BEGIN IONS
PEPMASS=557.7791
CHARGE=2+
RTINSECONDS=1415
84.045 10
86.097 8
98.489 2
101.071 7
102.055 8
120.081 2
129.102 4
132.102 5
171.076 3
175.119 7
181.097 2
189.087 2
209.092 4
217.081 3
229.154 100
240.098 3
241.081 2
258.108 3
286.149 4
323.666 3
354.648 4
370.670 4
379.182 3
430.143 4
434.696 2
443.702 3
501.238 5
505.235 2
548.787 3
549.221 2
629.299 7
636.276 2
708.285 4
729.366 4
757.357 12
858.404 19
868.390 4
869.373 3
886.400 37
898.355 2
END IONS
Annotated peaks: {"84.045": "immonium E-H2O", "86.097": "immonium L/I", "101.071": "immonium Q", "102.055": "a1", "132.102": "y1", "229.154": "y2", "240.098": "QE-H2O internal", "258.108": "QE internal", "286.149": "b2", "370.670": "b6-NH3^2", "379.182": "b6^2", "434.696": "b7-H2O^2", "443.702": "b7^2", "501.238": "b4", "629.299": "b5", "729.366": "a6", "757.357": "b6", "858.404": "a7", "868.390": "b7-H2O", "869.373": "b7-NH3", "886.400": "b7"}
Peptide call: ERSQQQEPL
Certainty: near certain, 99%
PTMs: none
Elemental formula: C45H75N15O18
Theoretical neutral mass: 1113.5415 Da
Explained intensity: 81%
Cleavages seen: 6 of 8
Measured neutral mass: 1113.544 Da
Termini: one end was not made by the enzyme
Stretches of unproven order: E1-R2, S3-Q4

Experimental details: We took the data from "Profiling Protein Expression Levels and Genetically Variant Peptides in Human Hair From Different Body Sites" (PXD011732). Sample species: Homo sapiens. Proteolysis was carried out with trypsin. The measurements used Q Exactive as the mass spectrometer and HCD for fragmentation.